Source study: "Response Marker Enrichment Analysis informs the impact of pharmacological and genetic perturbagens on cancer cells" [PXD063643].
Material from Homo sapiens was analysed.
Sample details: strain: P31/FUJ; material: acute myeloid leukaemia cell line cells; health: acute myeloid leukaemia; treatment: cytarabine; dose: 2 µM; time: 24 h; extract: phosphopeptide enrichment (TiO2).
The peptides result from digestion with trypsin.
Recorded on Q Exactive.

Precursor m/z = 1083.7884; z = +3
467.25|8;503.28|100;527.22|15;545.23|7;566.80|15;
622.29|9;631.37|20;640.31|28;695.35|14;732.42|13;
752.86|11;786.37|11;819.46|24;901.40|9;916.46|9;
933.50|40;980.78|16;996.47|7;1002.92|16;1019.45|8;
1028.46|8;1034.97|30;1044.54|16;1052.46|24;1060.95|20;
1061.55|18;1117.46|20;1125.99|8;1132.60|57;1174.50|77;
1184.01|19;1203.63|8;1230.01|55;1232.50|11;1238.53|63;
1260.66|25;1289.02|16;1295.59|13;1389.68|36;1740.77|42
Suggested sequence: GTGSGGQLQDLDC(+57.02)SS(+79.97)SDDEGAAQNSTKPSATK
Probability: 0.30
Next best: GTGSGGQLQDLDC(+57.02)S(+79.97)SSDDEGAAQNSTKPSATK (0.30); GTGSGGQLQDLDC(+57.02)SSS(+79.97)DDEGAAQNSTKPSATK (0.25)
The peaks do not settle the modification site.
Organism: Homo sapiens
What each peak is, taking the likeliest candidate: y5 at 503.28, y6 at 631.37, y7 at 732.42, y8 at 819.46, y9 at 933.50, y9^2+ at 467.25, y10 at 1061.55, y11 at 1132.60, y11^2+ at 566.80, y12 at 1203.63, y13 at 1260.66, y14 at 1389.68, y14^2+ at 695.35, y15^2+ at 752.86, y20^2+ at 1060.95, y23^2+ at 1232.50, b7 at 545.23, b9 at 786.37, b10 at 901.40, y9-NH3 at 916.46, y10-NH3 at 1044.54, y22-H3PO4^2+ at 1125.99, b7-H2O at 527.22, b8-H2O at 640.31, b11-H2O at 996.47